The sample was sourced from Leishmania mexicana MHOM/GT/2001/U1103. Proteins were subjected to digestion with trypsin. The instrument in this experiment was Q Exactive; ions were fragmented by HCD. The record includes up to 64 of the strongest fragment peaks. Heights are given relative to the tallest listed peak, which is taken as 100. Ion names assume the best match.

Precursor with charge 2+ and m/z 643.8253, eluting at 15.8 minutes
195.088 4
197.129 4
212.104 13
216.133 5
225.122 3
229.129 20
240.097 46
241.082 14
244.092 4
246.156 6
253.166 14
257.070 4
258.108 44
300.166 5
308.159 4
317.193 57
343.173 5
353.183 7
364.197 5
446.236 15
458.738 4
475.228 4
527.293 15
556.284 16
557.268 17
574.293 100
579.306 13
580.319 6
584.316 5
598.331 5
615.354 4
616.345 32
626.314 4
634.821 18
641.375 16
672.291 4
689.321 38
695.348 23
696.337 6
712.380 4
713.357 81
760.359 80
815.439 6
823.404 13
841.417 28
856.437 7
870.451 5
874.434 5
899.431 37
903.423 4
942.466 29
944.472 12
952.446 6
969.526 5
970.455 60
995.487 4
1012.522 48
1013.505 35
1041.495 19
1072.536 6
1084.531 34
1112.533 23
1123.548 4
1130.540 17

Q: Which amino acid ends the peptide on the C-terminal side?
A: Arginine, written R.

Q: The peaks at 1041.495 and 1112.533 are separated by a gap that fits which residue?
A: A residue mass of 71.037, that of alanine (A), matches the observed gap of 71.038.

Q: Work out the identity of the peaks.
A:
246.156: y2 +AR
317.193: y3 +A
446.236: y4 +E
574.293: y5 +Q
689.321: y6 +D
760.359: y7 +A
458.738: y8++ +R
579.306: y10++ +QL
258.108: b2 +EQ
527.293: b4 +LR
598.331: b5 +A
713.357: b6 +D
841.417: b7 +Q
970.455: b8 +E
1041.495: b9 +A
1112.533: b10 +A
229.129: y2-NH3
300.166: y3-NH3
556.284: y5-H2O
557.268: y5-NH3
672.291: y6-NH3
899.431: y8-NH3
1012.522: y9-NH3
240.097: b2-H2O
241.082: b2-NH3
353.183: b3-H2O
580.319: b5-H2O
695.348: b6-H2O
696.337: b6-NH3
823.404: b7-H2O
952.446: b8-H2O
942.466: a8
1013.505: a9
1084.531: a10
634.821: p-H2O++
244.092: int. DQ
343.173: int. RAD

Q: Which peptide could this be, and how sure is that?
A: EQLRADQEAAR
Assignment confidence: 99%